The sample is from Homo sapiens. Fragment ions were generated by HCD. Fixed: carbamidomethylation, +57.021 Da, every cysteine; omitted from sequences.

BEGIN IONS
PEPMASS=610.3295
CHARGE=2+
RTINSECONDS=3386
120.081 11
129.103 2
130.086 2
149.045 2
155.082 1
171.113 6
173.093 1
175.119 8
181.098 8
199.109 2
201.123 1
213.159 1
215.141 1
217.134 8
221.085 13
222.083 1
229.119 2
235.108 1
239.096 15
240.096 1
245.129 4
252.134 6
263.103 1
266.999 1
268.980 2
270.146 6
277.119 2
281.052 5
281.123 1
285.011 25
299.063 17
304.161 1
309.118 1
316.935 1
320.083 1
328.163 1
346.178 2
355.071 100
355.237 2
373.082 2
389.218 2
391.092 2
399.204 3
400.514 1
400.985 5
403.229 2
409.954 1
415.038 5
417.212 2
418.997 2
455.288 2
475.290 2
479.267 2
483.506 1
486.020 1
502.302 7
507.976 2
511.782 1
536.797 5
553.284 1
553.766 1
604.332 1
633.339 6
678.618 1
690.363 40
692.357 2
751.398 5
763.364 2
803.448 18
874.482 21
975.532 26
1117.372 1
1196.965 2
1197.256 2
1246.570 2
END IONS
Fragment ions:
y1: 175.119
y2: 304.161
y3: 403.229
y4: 502.302
y5: 633.339
y6: 690.363
y7: 803.448
y8: 874.482
y9: 975.532
y10^2: 536.797
b2: 245.129
b3: 346.178
b4: 417.212
y9-H2O^2: 479.267
b3-H2O: 328.163
b4-H2O: 399.204
a2: 217.134
a4: 389.218
PTA-H2O internal: 252.134
PTA internal: 270.146
immonium F: 120.081
Proposed peptide: FPTAIGMVVER
Confidence: confident
Theoretical neutral mass: 1218.6431 Da
From protein: Actin-like protein 6A (ACTL6A, O96019)
Protein positions: 37-47
Organism: Homo sapiens
Measured neutral mass: 1218.644 Da
Order not shown by the fragments: none